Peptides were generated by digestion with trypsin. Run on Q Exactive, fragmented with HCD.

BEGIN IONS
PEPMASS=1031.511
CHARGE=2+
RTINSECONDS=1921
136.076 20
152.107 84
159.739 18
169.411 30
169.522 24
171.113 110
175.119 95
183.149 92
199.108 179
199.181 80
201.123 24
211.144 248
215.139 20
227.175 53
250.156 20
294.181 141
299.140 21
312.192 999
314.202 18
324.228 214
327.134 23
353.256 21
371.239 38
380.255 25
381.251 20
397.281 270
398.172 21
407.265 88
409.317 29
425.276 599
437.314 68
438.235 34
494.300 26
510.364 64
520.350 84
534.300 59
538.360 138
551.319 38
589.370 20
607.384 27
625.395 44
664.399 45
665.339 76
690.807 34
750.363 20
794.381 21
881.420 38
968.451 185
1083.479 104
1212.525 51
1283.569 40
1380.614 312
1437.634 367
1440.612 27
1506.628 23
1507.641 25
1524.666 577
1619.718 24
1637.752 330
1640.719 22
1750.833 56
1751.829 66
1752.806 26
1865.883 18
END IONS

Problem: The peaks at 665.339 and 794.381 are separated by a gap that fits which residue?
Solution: A residue mass of 129.043, that of glutamate (E), matches the observed gap of 129.042.

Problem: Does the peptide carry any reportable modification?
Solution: Yes. On the peptide: crotonylation on K17.

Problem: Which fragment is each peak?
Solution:
- 175.119: y1 +R
- 371.239: y2 +K[Crotonyl]
- 534.300: y3 +Y
- 665.339: y4 +M
- 794.381: y5 +E
- 881.420: y6 +S
- 968.451: y7 +S
- 1083.479: y8 +D
- 1212.525: y9 +E
- 1283.569: y10 +A
- 1380.614: y11 +P
- 690.807: y11++
- 1437.634: y12 +G
- 1524.666: y13 +S
- 1637.752: y14 +I
- 1750.833: y15 +I
- 199.108: b2 +TP
- 312.192: b3 +L
- 425.276: b4 +I
- 538.360: b5 +I
- 625.395: b6 +S
- 1507.641: y13-NH3
- 294.181: b3-H2O
- 407.265: b4-H2O
- 520.350: b5-H2O
- 607.384: b6-H2O
- 664.399: b7-H2O
- 171.113: a2
- 397.281: a4
- 510.364: a5
- 183.149: int PL-CO
- 199.181: int LI-CO
- 201.123: int IS
- 211.144: int PL
- 227.175: int LI
- 324.228: int PLI
- 437.314: int PLII
- 136.076: imm(Y)
- 1751.829: y15 M+1

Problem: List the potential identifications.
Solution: TPLIISGPAEDSSEMYK[Crotonyl]R, confident

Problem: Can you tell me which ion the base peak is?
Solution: That peak, m/z 312.192, is b3: the first 3 residues (TPL), charge 1+.

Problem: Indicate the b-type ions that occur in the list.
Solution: b2, b3, b4, b5 and b6.